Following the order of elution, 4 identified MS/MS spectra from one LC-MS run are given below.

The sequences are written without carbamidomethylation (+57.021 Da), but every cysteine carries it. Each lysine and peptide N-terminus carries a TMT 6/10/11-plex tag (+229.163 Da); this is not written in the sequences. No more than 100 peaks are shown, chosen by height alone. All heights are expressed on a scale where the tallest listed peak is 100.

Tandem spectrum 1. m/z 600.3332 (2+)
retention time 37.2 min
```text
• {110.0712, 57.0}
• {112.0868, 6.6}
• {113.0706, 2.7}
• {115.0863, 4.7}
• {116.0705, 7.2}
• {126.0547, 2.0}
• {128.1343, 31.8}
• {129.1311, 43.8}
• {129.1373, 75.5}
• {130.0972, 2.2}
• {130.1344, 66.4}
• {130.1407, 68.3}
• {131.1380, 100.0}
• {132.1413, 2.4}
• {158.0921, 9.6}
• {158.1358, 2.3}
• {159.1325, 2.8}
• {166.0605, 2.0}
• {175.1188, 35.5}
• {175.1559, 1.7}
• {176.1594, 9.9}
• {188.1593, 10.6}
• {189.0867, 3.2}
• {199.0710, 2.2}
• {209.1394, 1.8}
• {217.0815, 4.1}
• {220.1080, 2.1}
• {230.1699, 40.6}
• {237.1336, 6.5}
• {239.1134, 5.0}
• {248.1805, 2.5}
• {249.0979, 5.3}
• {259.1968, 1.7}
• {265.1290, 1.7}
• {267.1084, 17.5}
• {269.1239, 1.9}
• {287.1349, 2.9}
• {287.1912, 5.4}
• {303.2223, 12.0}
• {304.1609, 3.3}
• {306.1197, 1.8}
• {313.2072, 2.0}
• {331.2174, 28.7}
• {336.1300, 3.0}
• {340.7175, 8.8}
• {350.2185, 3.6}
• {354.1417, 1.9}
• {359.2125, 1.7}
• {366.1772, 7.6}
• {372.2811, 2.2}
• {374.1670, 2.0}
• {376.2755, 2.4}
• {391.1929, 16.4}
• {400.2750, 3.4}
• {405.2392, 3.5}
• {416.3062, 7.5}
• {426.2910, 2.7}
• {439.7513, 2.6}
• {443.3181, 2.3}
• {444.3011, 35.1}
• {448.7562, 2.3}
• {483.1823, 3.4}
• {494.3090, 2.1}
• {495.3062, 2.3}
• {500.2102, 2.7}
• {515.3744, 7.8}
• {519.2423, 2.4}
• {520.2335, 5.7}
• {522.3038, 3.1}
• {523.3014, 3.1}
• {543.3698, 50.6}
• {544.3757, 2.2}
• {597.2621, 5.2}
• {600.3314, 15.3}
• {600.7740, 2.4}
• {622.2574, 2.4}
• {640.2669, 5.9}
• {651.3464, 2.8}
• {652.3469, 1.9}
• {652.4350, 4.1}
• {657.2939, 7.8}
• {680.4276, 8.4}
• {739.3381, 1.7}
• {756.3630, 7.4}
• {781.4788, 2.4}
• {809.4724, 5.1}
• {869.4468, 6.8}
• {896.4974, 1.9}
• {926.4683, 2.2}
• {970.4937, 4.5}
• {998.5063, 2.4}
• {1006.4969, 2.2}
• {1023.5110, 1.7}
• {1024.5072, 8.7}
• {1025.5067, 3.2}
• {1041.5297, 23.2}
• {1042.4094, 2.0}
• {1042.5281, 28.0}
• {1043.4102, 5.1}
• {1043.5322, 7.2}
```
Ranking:
1. TIVHESER, probability 99%
Matched peaks:
H immonium	110.0712
R-NH3 immonium	112.0868
tag reporter	128.1343
tag reporter	129.1311
tag reporter	129.1373
tag reporter	130.1344
tag reporter	130.1407
tag reporter	131.1380
tag reporter iso1	132.1413
y1-NH3	158.0921
y1	175.1188
internal-ES-CO	189.0867
internal-ES-H2O	199.0710
internal-VH-CO	209.1394
internal-ES	217.0815
cleaved tag	230.1699
internal-VH	237.1336
internal-HE-CO	239.1134
internal-HE-H2O	249.0979
internal-HE	267.1084
y2-NH3	287.1349
a1	303.2223
y2	304.1609
b1	331.2174
internal-HES-H2O	336.1300
b4++	340.7175
internal-IVH	350.2185
internal-HES	354.1417
internal-VHE	366.1772
y3-NH3	374.1670
y3	391.1929
b5++	405.2392
a2	416.3062
b2-H2O	426.2910
b6-H2O++	439.7513
b2	444.3011
b6++	448.7562
internal-HESE	483.1823
a3	515.3744
y4	520.2335
b3	543.3698
b3 iso1	544.3757
precursor++	600.3314
y5-NH3	640.2669
a4	652.4350
y5	657.2939
b4	680.4276
y6-NH3	739.3381
y6	756.3630
a5	781.4788
b5	809.4724
y7	869.4468
b6	896.4974

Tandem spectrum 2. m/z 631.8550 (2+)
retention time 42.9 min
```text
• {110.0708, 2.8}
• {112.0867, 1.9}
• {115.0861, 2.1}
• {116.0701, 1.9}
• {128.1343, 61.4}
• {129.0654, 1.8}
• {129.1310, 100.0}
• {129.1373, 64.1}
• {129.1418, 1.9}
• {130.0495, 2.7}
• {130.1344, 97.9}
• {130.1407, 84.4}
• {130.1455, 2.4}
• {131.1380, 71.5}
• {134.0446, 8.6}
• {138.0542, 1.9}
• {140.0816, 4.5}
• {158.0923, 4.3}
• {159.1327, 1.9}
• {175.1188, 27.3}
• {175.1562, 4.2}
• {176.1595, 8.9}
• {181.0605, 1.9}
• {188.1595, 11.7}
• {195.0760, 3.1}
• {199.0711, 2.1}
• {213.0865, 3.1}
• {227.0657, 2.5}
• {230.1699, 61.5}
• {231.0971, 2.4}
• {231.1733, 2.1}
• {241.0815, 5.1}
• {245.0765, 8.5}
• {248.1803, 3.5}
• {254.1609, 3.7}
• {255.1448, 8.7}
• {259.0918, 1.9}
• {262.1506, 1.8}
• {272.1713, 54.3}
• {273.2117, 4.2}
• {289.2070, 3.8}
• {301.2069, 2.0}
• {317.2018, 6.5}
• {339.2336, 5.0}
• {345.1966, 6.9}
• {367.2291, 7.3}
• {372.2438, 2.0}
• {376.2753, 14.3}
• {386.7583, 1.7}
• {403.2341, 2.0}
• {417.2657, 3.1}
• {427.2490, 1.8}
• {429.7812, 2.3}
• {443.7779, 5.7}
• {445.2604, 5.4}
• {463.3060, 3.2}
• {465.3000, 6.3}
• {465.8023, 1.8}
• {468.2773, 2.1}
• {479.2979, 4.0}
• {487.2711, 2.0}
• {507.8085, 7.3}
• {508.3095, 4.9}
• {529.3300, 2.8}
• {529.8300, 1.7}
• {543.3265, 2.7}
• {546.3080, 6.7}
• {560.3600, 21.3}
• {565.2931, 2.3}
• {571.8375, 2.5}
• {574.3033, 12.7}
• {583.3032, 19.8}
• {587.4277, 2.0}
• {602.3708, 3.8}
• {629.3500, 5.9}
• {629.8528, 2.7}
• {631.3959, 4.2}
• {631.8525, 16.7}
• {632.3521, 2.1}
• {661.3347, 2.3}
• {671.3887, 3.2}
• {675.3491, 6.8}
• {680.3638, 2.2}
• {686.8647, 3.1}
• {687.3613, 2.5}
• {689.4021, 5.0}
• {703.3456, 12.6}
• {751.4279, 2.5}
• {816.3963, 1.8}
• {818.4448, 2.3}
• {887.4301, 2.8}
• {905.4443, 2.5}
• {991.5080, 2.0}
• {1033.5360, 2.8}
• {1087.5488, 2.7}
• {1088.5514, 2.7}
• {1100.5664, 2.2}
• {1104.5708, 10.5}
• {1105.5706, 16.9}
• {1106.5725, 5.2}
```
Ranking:
1. SQEEPSK, probability 99%
Matched peaks:
tag reporter	128.1343
tag reporter	129.1310
tag reporter	129.1373
tag reporter	129.1418
tag reporter	130.1344
tag reporter	130.1407
tag reporter	130.1455
tag reporter	131.1380
cleaved tag	230.1699
cleaved tag iso1	231.1733
a1	289.2070
b1	317.2018
y1	376.2753
a2	417.2657
b2-H2O	427.2490
b2	445.2604
y2	463.3060
a3	546.3080
y3	560.3600
b3	574.3033
precursor++	631.8525
precursor++ iso1	632.3521
y4-H2O	671.3887
a4	675.3491
y4	689.4021
b4	703.3456
y5	818.4448
b6	887.4301

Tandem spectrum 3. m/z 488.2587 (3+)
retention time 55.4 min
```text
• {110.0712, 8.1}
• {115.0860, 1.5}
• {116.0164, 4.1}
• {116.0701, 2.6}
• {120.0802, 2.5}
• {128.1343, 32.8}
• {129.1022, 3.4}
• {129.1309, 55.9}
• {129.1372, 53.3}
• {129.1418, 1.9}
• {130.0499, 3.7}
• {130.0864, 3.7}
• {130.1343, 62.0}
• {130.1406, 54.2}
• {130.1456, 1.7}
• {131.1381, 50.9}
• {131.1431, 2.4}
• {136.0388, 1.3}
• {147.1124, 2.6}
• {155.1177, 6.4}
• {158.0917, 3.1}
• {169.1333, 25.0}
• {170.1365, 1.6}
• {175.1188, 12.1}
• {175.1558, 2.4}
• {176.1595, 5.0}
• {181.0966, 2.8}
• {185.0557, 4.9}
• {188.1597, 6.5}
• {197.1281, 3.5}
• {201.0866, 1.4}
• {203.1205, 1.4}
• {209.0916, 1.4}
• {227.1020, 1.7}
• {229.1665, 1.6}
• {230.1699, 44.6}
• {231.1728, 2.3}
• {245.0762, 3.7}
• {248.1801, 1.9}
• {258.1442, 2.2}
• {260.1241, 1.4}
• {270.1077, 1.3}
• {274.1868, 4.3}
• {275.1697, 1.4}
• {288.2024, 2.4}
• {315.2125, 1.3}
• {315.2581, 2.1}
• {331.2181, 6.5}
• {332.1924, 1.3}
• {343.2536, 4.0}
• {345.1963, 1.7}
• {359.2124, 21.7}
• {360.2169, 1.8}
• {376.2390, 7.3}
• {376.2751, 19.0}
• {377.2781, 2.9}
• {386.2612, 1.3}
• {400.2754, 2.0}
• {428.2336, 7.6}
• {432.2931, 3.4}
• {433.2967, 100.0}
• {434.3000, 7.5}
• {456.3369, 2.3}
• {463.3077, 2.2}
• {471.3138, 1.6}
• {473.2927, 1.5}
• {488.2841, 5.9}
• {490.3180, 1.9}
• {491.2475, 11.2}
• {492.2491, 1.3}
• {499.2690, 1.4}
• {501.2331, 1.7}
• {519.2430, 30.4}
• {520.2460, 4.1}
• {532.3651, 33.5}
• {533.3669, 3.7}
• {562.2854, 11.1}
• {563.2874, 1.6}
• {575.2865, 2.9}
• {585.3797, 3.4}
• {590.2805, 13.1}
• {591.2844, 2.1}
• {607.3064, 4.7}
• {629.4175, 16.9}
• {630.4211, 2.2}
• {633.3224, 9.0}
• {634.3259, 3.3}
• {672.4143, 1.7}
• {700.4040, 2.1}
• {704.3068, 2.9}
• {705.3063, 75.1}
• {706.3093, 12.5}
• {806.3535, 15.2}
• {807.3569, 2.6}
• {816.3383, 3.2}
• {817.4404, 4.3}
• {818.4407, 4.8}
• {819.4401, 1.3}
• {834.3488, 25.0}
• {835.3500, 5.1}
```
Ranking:
1. ECADEPVGK, probability 99%
Matched peaks:
tag reporter	128.1343
tag reporter	129.1309
tag reporter	129.1372
tag reporter	129.1418
tag reporter	130.1343
tag reporter	130.1406
tag reporter	130.1456
tag reporter	131.1381
tag reporter	131.1431
internal-PV-CO	169.1333
internal-PV-CO iso1	170.1365
internal-PV	197.1281
internal-EP-H2O	209.0916
internal-EP	227.1020
cleaved tag	230.1699
cleaved tag iso1	231.1728
internal-DE	245.0762
y4++	315.2125
a1	331.2181
b1	359.2124
b1 iso1	360.2169
y1	376.2751
y1 iso1	377.2781
y2	433.2967
y2 iso1	434.3000
a2	491.2475
a2 iso1	492.2491
b2-H2O	501.2331
b2	519.2430
b2 iso1	520.2460
y3	532.3651
y3 iso1	533.3669
a3	562.2854
a3 iso1	563.2874
b3	590.2805
b3 iso1	591.2844
y4	629.4175
y4 iso1	630.4211
b4	705.3063
b4 iso1	706.3093
a5	806.3535
a5 iso1	807.3569
b5-H2O	816.3383
b5	834.3488
b5 iso1	835.3500

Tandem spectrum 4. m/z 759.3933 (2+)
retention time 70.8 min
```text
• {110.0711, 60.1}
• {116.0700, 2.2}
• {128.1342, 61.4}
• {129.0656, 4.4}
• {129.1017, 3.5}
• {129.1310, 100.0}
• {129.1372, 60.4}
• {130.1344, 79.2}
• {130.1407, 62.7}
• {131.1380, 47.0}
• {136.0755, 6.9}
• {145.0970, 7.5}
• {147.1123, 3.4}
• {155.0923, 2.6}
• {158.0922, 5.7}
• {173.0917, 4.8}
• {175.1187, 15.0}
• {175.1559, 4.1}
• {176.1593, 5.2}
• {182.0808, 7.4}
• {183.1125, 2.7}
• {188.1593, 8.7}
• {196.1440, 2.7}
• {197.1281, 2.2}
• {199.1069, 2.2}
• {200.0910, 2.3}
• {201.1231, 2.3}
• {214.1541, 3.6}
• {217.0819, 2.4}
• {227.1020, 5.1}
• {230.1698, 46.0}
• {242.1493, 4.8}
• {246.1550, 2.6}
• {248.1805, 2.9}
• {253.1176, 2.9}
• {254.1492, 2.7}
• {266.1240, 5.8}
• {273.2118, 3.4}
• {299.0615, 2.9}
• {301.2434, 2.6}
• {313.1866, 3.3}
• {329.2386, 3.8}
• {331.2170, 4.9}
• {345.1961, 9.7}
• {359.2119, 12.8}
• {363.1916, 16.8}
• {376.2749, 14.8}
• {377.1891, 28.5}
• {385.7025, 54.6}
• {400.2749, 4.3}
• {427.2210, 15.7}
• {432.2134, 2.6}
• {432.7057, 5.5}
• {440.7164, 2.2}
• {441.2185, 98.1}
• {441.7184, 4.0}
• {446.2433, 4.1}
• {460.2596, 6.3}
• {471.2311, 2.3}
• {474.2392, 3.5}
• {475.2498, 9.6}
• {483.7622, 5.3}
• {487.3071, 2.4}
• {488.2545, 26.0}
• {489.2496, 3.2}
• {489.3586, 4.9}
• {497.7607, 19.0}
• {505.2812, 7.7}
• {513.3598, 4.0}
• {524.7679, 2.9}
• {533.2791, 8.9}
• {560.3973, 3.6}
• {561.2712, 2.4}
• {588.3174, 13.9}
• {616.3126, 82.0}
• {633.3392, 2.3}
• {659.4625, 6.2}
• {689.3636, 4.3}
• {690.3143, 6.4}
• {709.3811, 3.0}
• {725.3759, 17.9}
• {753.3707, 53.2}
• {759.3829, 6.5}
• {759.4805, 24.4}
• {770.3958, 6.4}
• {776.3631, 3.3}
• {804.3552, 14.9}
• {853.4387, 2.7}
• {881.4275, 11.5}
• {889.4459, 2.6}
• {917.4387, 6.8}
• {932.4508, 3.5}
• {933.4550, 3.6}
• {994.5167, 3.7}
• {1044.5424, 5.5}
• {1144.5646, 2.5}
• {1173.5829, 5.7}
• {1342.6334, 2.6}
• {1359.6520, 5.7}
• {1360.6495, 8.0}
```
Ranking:
1. DESENLLNQAR, probability 90%
Matched peaks:
tag reporter	128.1342
tag reporter	129.1310
tag reporter	129.1372
tag reporter	130.1344
tag reporter	130.1407
tag reporter	131.1380
y1-NH3	158.0922
y1	175.1187
cleaved tag	230.1698
y2	246.1550
b1	345.1961
a2	446.2433
y4-NH3	471.2311
b2	474.2392
y4	488.2545
a3	533.2791
b3	561.2712
b4	690.3143
a5	776.3631
b5	804.3552
a6	889.4459
b6	917.4387
y9	1044.5424
b8	1144.5646
y10	1173.5829

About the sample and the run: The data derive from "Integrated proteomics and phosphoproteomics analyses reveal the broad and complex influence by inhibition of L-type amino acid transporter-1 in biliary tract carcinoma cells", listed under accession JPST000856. The material is from Homo sapiens. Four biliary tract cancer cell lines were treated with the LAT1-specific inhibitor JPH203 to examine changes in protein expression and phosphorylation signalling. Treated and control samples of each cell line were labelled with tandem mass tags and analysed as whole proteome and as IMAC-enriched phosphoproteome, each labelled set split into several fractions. Sample conditions: strain: KKU-100; material: biliary tract cancer cells; extract: whole proteome. Proteolysis: trypsin. The peptides were measured on Q Exactive.